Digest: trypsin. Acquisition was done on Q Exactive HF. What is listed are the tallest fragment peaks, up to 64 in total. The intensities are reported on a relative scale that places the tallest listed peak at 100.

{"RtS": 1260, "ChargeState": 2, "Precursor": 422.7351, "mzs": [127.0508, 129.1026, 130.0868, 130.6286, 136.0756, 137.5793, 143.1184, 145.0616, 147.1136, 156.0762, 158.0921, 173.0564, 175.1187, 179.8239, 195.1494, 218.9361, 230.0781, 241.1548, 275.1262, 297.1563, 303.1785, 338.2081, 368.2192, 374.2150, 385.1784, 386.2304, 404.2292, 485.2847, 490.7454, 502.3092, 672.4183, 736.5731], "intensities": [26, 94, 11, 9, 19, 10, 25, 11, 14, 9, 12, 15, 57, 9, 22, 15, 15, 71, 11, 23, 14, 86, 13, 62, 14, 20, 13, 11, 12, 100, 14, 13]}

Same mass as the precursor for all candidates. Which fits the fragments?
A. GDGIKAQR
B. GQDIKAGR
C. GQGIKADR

Result: A, GDGIKAQR.

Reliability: 0.99
Identified fragments: y4 502.3092; y3 374.2150; y1 175.1187; b3 230.0781; b2 173.0564; y6 672.4183; y2 303.1785; y1-NH3 158.0921; y4-NH3 485.2847; a2 145.0616